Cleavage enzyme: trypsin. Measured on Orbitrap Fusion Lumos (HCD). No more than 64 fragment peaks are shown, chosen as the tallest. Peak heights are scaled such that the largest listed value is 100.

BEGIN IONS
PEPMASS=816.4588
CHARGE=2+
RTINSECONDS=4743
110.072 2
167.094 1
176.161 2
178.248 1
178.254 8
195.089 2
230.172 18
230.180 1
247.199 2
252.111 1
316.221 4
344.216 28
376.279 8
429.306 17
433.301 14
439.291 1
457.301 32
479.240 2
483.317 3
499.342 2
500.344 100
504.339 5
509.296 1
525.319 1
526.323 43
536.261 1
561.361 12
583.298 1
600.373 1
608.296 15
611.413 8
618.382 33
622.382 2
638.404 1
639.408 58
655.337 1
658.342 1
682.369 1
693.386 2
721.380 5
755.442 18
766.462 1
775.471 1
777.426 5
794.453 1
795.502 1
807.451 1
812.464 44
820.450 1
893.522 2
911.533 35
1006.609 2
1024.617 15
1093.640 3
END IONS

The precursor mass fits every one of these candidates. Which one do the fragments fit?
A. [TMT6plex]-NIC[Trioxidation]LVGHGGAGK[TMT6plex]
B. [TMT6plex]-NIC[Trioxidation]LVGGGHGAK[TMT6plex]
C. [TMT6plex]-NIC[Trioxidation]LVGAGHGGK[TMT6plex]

It's A: [TMT6plex]-NIC[Trioxidation]LVGHGGAGK[TMT6plex].

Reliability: probable, 90%
Peak assignments: imm. H 110.07; int. GH-CO 167.09; int. GH 195.09; tag ion 230.17; int. GHG 252.11; a1 316.22; b1 344.22; y1 376.28; a2 429.31; y2 433.30; b2-H2O 439.29; b2 457.30; y3 504.34; y4 561.36; b3 608.30; y5 618.38; a4 693.39; b4 721.38; y6 755.44; precursor-H2O++ 807.45; y7 812.46; b5 820.45; y8 911.53; y9 1024.62